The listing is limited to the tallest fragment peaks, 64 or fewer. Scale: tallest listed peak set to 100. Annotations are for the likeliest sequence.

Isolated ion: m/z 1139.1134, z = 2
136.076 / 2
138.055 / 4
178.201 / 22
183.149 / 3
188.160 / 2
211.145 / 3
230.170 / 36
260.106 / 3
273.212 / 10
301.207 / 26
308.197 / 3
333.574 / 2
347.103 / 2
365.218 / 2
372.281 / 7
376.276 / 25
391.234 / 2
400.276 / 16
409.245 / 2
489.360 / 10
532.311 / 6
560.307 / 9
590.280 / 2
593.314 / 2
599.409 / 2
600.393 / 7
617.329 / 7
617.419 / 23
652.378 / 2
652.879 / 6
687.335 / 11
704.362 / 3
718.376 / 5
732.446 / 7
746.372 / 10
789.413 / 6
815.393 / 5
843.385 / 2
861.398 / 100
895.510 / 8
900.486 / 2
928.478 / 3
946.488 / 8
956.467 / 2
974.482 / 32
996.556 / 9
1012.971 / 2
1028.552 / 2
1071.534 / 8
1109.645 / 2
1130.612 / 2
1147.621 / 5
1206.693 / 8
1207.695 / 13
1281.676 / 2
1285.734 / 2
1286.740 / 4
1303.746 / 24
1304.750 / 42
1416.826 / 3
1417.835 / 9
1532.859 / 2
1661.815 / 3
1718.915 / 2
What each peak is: 376.276: y1 +K(tmt), 489.360: y2 +L, 617.419: y3 +Q, 732.446: y4 +D, 895.510: y5 +Y, 996.556: y6 +T, 1109.645: y7 +L, 1206.693: y8 +P, 1303.746: y9 +P, 652.378: y9++, 1416.826: y10 +L, 301.207: b1 +(tmt)-A, 400.276: b2 +V, 560.307: b3 +C(cam), 617.329: b4 +G, 746.372: b5 +E, 861.398: b6 +D, 974.482: b7 +L, 1071.534: b8 +P, 1281.676: b10 +PL, 599.409: y3-H2O, 600.393: y3-NH3, 1285.734: y9-H2O, 843.385: b6-H2O, 956.467: b7-H2O, 273.212: a1, 372.281: a2, 532.311: a3, 718.376: a5, 946.488: a7, 183.149: int LP-CO, 211.145: int LP, 260.106: int VC(cam), 308.197: int LPP, 347.103: int C(cam)GE, 409.245: int PPLT, 590.280: int PLTYD, 687.335: int PPLTYD, 136.076: imm(Y), 230.170: whole tag, 1207.695: y8 13C
Proposed peptide: (tmt)-AVC(cam)GEDLPPLTYDQLK(tmt)
Reliability: 99%
Mods: a TMT 6/10/11-plex tag on the N-terminus, carbamidomethylation on C3 and a TMT 6/10/11-plex tag on K16; Elemental formula: C96[13C]8H167N21[15N]2O31S; Theoretical neutral mass: 2276.2128 Da; Backbone bonds with an ion: 15 of 15; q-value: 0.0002; Protein match: Lanosterol 14-alpha demethylase (Cyp51a1, Q8K0C4); Protein positions: 343-358; Precursor neutral mass: 2276.212 Da; Residues the ladder does not order: none

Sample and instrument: The sample is from Mus musculus. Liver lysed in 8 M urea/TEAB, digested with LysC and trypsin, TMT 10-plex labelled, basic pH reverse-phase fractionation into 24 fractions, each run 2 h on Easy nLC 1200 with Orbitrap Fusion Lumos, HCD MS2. Sample details: run type: fraction series; material: liver; genotype: Hlcs floxed; time: 24 h fasted; tmt mix: eGFP-injected control and iCre-injected Hlcs liver knockout; fraction: 2. The digestion used trypsin. Tandem mass spectra were obtained on Orbitrap Fusion Lumos by means of HCD fragmentation.